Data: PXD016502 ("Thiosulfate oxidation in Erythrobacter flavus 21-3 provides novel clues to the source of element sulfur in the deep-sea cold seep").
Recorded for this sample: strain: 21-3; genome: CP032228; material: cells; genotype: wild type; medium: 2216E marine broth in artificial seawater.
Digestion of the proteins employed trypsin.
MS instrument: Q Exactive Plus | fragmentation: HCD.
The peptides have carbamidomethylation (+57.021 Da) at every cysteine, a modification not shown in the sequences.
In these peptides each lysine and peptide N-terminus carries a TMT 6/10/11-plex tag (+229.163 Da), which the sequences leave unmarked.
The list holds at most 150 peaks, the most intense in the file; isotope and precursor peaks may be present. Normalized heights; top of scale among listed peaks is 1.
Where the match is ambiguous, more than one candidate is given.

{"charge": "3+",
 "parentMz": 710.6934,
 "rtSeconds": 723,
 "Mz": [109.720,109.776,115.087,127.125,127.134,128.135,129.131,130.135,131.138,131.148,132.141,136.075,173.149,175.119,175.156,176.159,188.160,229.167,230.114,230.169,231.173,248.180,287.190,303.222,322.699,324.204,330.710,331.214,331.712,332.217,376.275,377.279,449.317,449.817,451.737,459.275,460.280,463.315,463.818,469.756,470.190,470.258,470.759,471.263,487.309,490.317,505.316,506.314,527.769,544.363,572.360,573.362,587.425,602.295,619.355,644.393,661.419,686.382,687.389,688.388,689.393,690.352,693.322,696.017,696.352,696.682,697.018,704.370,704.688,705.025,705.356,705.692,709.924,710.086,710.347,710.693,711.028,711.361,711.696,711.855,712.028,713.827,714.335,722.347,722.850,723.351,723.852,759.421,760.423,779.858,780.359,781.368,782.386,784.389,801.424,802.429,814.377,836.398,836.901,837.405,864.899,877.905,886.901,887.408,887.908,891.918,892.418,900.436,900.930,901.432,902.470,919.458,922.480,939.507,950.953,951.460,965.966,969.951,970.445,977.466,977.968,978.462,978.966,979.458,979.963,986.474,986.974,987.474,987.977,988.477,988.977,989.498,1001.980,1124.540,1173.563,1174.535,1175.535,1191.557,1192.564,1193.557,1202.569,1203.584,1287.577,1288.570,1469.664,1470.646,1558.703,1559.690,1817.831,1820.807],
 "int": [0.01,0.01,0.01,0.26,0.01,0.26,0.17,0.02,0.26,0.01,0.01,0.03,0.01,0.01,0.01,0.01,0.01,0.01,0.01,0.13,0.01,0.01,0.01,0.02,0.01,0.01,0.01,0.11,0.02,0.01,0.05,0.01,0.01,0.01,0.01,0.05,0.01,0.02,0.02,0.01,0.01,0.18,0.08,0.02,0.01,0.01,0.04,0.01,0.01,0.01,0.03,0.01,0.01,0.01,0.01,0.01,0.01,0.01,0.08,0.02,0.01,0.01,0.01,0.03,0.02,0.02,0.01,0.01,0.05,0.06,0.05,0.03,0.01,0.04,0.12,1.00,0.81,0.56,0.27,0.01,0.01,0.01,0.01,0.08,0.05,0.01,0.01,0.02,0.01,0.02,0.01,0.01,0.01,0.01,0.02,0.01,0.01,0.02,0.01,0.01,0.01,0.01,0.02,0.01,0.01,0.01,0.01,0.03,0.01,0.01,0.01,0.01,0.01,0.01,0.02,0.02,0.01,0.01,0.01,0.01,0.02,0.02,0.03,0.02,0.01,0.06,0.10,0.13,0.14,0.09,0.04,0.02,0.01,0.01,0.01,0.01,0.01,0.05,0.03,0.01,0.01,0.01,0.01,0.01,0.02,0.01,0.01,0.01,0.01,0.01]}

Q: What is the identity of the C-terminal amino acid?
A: K = lysine.

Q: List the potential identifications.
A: TQIDNTSSDYDREK (confident, 99%)

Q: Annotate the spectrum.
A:
y(1) 376.275
y(2) 505.316
y(3) 661.419
y(5) 939.507
y(5)++ 470.258
y(6)++ 527.769
y(10)++ 722.347
y(11) 1558.703
y(11)++ 779.858
y(12)++ 836.398
y(13)++ 900.436
b(1) 331.214
b(2) 459.275
b(3) 572.360
b(4) 687.389
b(5) 801.424
b(6) 902.470
b(7) 989.498
b(9) 1191.557
b(11) 1469.664
b(13)++ 877.905
y(2)-H2O 487.309
y(3)-NH3 644.393
y(3)-NH3++ 322.699
y(4)-NH3 759.421
y(5)-NH3 922.480
y(7)-NH3 1124.540
y(10)-NH3++ 713.827
y(13)-NH3++ 891.918
b(5)-NH3 784.389
b(9)-H2O 1173.563
b(9)-NH3 1174.535
a(1) 303.222
a(3) 544.363
prec-H2O+++ 704.688
prec+++ 710.693
imm. Y 136.075
cleaved tag 230.169
reporter ion 127.125
reporter ion 127.134
reporter ion 128.135
reporter ion 129.131
reporter ion 130.135
reporter ion 131.138
reporter ion 131.148
reporter ion iso1 132.141
cleaved tag iso1 231.173
b(1) iso1 332.217
y(1) iso1 377.279
b(2) iso1 460.280
y(5)++ iso1 470.759
y(5)++ iso2 471.263
b(3) iso1 573.362
b(4) iso1 688.388
b(4) iso2 689.393
prec-H2O+++ iso1 705.025
prec-H2O+++ iso2 705.356
prec-H2O+++ iso3 705.692
prec+++ iso1 711.028
prec+++ iso2 711.361
prec+++ iso3 711.696
y(10)-NH3++ iso1 714.335
y(10)++ iso1 722.850
y(10)++ iso2 723.351
y(10)++ iso3 723.852
y(4)-NH3 iso1 760.423
y(11)++ iso1 780.359
b(5) iso1 802.429
y(12)++ iso1 836.901
y(12)++ iso2 837.405
y(13)-NH3++ iso1 892.418
y(13)++ iso1 900.930
y(13)++ iso2 901.432
b(9)-NH3 iso1 1175.535
b(9) iso1 1192.564
b(9) iso2 1193.557

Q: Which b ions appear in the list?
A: b1, b2, b3, b4, b5, b6, b7, b9, b11 and b13.

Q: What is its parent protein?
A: Chaperonin GroEL (groL2, A0A3T1CE91), residues 351 to 364; it is shared, with other genes numbering 1.

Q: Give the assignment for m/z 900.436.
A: The identity of the m/z 900.436 peak is y(13)++: the last 13 residues (QIDNTSSDYDREK), charge 2+.